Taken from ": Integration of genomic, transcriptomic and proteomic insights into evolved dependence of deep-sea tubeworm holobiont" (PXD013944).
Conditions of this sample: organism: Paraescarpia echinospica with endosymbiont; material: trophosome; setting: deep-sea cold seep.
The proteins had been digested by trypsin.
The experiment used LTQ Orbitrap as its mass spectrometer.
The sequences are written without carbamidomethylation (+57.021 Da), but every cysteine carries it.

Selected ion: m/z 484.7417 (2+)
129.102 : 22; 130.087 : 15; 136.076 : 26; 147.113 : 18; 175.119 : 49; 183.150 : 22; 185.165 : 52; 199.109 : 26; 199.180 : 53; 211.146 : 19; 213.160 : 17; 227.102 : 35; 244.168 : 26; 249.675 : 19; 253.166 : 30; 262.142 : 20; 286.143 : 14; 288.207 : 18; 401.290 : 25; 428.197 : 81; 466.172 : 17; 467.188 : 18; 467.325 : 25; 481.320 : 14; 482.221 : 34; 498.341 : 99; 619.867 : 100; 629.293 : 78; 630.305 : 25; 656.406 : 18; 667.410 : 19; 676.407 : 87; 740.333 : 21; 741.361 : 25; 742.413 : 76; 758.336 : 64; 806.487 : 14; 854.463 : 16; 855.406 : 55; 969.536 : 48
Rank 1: LPEFGYDK
Confidence in the match: very high, 99%
Mods: none | Theoretical neutral mass: 967.4651 Da | Explained intensity: 29% | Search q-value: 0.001 | Measured neutral mass: 967.469 Da
Assigned peaks: 129.102 is y1-18; 130.087 is y1-17; 136.076 is Y immonium; 147.113 is y1; 183.150 is a2; 211.146 is b2; 262.142 is y2; 428.197 is y7(2+); 482.221 is y4; 629.293 is y5; 740.333 is y6-18; 758.336 is y6